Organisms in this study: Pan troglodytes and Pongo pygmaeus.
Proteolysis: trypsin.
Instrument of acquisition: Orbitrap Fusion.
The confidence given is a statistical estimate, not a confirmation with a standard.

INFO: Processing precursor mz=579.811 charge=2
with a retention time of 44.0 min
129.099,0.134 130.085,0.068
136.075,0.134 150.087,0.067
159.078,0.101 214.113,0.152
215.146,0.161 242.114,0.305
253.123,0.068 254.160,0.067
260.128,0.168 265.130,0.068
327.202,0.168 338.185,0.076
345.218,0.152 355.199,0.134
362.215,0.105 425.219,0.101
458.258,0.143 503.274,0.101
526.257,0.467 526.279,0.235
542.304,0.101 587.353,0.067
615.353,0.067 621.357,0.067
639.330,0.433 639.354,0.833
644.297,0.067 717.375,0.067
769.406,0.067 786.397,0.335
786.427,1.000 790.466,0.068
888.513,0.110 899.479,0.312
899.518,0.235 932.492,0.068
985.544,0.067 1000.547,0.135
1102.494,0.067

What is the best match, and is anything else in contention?
TGTLFLTSYR
Conf.: very strong
Runners-up: n/a

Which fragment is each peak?
786.427 y6, 639.354 y5, 526.257 y4, 242.114 b3-H2O, 899.518 y7, 260.128 b3, 1000.547 y8, 136.075 Y immonium, 355.199 b4-H2O, 159.078 b2, 425.219 y3, 338.185 y2, 615.353 b6-H2O, 769.406 y6-NH3

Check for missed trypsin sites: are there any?
None were missed.